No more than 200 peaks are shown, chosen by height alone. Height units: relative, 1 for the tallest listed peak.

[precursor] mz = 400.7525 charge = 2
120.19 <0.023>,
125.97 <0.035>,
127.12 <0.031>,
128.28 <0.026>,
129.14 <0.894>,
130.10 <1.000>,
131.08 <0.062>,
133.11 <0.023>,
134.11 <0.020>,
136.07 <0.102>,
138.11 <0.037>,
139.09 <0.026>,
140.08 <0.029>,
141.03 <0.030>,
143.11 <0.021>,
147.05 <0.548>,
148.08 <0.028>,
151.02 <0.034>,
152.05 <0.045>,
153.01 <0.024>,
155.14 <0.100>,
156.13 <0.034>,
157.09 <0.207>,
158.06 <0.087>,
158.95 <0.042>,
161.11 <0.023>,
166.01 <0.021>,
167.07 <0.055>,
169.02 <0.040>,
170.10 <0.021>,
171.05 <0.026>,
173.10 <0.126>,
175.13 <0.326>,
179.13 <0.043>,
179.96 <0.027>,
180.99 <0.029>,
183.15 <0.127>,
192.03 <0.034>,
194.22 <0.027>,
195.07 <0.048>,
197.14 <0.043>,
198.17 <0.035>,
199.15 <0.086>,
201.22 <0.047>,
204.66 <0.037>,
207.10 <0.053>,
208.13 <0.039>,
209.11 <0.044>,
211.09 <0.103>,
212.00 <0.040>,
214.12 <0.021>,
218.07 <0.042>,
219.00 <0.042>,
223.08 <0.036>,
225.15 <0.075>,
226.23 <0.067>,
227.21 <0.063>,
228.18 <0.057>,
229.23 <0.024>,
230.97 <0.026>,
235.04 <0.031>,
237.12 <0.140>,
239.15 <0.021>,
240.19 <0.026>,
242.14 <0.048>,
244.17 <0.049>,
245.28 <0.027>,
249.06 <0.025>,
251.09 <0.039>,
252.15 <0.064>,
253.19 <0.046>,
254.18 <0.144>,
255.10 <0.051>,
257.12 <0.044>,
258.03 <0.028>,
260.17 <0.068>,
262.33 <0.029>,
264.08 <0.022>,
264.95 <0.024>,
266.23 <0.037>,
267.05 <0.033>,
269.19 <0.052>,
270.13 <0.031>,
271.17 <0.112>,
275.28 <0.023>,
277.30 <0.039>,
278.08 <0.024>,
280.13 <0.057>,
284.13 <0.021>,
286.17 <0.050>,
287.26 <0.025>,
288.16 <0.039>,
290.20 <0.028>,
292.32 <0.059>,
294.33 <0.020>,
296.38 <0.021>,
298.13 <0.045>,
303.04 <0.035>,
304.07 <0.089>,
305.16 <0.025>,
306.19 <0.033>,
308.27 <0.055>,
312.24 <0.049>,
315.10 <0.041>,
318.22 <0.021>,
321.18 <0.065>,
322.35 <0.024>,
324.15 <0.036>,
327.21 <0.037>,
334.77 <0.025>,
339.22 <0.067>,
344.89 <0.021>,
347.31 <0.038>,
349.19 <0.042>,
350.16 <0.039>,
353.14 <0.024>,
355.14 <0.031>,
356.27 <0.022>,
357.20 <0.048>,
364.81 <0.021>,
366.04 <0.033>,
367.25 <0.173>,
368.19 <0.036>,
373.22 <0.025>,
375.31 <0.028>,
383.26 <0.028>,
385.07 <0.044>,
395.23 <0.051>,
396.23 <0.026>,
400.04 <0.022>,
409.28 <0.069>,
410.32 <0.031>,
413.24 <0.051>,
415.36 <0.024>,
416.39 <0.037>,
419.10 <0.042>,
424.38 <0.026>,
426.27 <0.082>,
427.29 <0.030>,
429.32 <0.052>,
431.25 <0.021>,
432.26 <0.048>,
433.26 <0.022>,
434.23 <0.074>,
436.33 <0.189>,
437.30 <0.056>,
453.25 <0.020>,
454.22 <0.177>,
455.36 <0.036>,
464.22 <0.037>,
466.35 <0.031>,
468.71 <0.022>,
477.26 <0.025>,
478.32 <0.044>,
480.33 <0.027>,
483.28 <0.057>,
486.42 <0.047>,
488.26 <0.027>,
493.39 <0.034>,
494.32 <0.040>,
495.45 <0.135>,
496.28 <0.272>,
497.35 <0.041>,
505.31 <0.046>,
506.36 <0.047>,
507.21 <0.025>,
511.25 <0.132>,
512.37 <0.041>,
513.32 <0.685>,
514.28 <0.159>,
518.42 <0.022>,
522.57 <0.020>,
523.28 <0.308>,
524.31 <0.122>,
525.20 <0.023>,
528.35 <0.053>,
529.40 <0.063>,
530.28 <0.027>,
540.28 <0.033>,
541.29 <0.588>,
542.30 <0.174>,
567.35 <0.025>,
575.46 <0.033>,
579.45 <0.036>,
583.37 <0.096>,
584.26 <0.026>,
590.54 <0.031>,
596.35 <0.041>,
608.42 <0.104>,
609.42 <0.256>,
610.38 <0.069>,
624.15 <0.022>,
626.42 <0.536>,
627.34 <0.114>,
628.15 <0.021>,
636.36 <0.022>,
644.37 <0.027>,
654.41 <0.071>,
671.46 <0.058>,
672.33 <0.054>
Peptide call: RPLSSLK
Posterior probability: 98%
Also possible: none in contention
Chemical formula: C35H65N11O10
Calculated mass: 799.4916 Da
Neutral mass: 799.490 Da
Order not shown by the fragments: R1-P2
Peaks accounted for: 130.10 y1-NH3; 129.14 a1; 541.29 b5; 147.05 y1; 523.28 b5-H2O; 436.33 b4-H2O; 454.22 b4; 542.30 b5 isotope; 367.25 b3; 254.18 b2; 237.12 b2-NH3; 271.17 b5++; 426.27 a4; 654.41 b6; 260.17 y2; 368.19 b3 isotope; 455.36 b4 isotope

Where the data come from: Taxon: Rattus norvegicus. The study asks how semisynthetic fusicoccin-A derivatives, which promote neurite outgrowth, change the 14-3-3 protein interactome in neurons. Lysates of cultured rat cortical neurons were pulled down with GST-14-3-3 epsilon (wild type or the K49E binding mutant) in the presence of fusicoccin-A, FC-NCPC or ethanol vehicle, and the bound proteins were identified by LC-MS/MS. Experimental condition: material: cortical neuron lysate; time: 7 days in vitro; extract: GST-14-3-3 epsilon pull-down. Cleaved with trypsin. Measured on Orbitrap Fusion. Fragment masses are of low resolution, good to about 0.5 m/z.